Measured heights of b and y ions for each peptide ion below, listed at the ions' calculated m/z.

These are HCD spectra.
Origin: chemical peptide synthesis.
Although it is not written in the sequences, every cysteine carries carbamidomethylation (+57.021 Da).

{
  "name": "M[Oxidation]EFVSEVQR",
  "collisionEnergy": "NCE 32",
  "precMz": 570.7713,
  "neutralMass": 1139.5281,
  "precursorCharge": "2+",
  "peak_list": [[175.119, 11, "y1"], [277.085, 48, "b2"], [303.178, 7, "y2"], [402.246, 16, "y3"], [424.154, 48, "b3"], [523.222, 2, "b4"], [531.289, 13, "y4"], [618.321, 100, "y5"], [717.389, 70, "y6"], [864.457, 71, "y7"], [993.500, 12, "y8"]]
}

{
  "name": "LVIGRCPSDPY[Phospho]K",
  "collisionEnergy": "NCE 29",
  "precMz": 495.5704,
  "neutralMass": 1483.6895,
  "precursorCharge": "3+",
  "peak_list": [[147.113, 5, "y1"], [213.160, 14, "b2"], [390.142, 6, "y2"], [487.195, 56, "y3"], [551.723, 1, "y8++"], [580.234, 26, "y9++"], [602.222, 2, "y4"], [636.776, 100, "y10++"], [686.310, 17, "y11++"]]
}

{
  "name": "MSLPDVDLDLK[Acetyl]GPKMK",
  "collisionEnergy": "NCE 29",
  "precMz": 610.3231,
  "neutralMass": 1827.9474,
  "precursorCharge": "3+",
  "peak_list": [[147.113, 2, "y1"], [219.080, 10, "b2"], [278.153, 2, "y2"], [332.164, 2, "b3"], [422.260, 2, "y7++"], [503.301, 2, "y4"], [536.315, 1, "y9++"], [560.323, 8, "y5"], [593.829, 2, "y10++"], [643.363, 10, "y11++"], [700.876, 9, "y12++"], [730.428, 4, "y6"], [749.403, 100, "y13++"], [805.945, 13, "y14++"], [843.512, 4, "y7"], [849.461, 12, "y15++"], [958.539, 6, "y8"], [1071.623, 4, "y9"], [1186.650, 5, "y10"], [1285.718, 2, "y11"], [1400.745, 2, "y12"], [1497.798, 1, "y13"]]
}

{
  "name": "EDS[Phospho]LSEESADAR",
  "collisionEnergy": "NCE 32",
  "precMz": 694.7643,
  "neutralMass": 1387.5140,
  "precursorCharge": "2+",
  "peak_list": [[175.119, 6, "y1"], [245.077, 4, "b2"], [246.156, 47, "y2"], [361.183, 8, "y3"], [412.075, 4, "b3"], [432.220, 8, "y4"], [519.252, 37, "y5"], [648.295, 39, "y6"], [777.337, 46, "y7"], [864.369, 100, "y8"], [977.453, 8, "y9"], [1144.452, 2, "y10"]]
}

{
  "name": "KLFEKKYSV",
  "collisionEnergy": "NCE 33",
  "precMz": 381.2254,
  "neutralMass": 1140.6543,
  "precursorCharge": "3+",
  "peak_list": [[118.086, 100, "y1"], [205.118, 65, "y2"], [242.186, 14, "b2"], [389.255, 17, "b3"], [450.745, 69, "y7++"], [469.279, 7, "b7++"], [496.277, 55, "y4"], [507.287, 48, "y8++"], [518.297, 21, "b4"], [624.372, 55, "y5"], [646.392, 28, "b5"], [753.414, 45, "y6"], [900.483, 28, "y7"]]
}

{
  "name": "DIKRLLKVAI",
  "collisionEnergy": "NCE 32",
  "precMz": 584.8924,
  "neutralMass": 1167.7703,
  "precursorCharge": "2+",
  "peak_list": [[132.102, 13, "y1"], [203.139, 24, "y2"], [229.118, 3, "b2"], [302.207, 6, "y3"], [357.213, 7, "b3"], [430.302, 9, "y4"], [434.292, 40, "b7++"], [470.837, 7, "y8++"], [483.827, 100, "b8++"], [513.314, 3, "b4"], [519.345, 97, "b9++"], [527.379, 18, "y9++"], [543.386, 1, "y5"], [626.398, 3, "b5"], [739.482, 19, "b6"], [812.572, 3, "y7"], [867.577, 34, "b7"], [940.667, 3, "y8"], [966.646, 13, "b8"]]
}

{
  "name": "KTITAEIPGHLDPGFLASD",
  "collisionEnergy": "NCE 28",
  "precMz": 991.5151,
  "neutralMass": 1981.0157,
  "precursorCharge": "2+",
  "peak_list": [[221.077, 8, "y2"], [230.150, 6, "b2"], [292.114, 3, "y3"], [343.234, 9, "b3"], [405.198, 5, "y4"], [444.282, 6, "b4"], [515.319, 9, "b5"], [524.793, 2, "b10++"], [552.266, 3, "y5"], [581.335, 1, "b11++"], [638.848, 13, "b12++"], [644.361, 22, "b6"], [706.341, 100, "y7"], [715.886, 8, "b14++"], [757.445, 86, "b7"], [789.420, 51, "b15++"], [821.368, 15, "y8"], [845.962, 50, "b16++"], [854.498, 3, "b8"], [881.480, 56, "b17++"], [911.520, 4, "b9"], [924.996, 19, "b18++"], [1048.579, 9, "b10"], [1071.510, 4, "y10"], [1128.532, 3, "y11"], [1161.663, 12, "b11"], [1225.585, 52, "y12"], [1276.690, 42, "b12"], [1338.669, 4, "y13"], [1467.711, 1, "y14"]]
}

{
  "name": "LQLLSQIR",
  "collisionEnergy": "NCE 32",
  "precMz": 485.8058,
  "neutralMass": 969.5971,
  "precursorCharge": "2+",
  "peak_list": [[175.119, 6, "y1"], [242.150, 53, "b2"], [288.203, 3, "y2"], [308.692, 1, "y5++"], [355.234, 10, "b3"], [416.262, 4, "y3"], [503.294, 29, "y4"], [616.378, 42, "y5"], [729.462, 100, "y6"], [857.520, 6, "y7"]]
}